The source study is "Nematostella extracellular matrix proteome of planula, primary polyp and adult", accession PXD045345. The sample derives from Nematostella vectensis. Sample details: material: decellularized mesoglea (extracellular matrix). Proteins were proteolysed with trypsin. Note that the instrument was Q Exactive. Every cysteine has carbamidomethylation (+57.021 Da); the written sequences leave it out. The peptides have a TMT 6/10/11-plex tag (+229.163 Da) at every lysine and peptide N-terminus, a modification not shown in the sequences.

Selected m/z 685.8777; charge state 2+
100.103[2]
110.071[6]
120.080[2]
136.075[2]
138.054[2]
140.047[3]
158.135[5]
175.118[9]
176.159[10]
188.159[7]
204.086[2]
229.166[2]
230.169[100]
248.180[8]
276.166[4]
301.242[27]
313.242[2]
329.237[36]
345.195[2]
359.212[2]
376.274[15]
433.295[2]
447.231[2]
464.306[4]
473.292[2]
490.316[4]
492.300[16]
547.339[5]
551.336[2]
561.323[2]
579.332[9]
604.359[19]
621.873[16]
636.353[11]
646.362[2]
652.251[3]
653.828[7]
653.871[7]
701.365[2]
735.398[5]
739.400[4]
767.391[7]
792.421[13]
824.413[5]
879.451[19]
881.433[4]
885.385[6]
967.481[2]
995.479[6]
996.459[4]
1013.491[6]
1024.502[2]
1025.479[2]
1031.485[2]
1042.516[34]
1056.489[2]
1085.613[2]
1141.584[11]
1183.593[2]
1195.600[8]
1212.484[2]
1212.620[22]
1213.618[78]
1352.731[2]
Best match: VYSGMGGNK
Estimated confidence: 99%
PTMs: only the fixed ones
Theoretical neutral mass: 1369.7430 Da
Source protein: BPTI/Kunitz inhibitor domain-containing protein (NEMVEDRAFT_v1g49454, A7SCV2)
Species: Nematostella vectensis
Explained peaks:
Y immonium 136.075
whole tag 230.169
a1 301.242
b1 329.237
y1 376.274
a2 464.306
y2-NH3 473.292
y2 490.316
b2 492.300
y3 547.339
a3 551.336
b3-H2O 561.323
b3 579.332
y4 604.359
b4 636.353
y5 735.398
a5 739.400
b5 767.391
y6 792.421
b6 824.413
y7 879.451
b7 881.433
a8 967.481
b8 995.479
y8-H2O 1024.502
y8-NH3 1025.479
y8 1042.516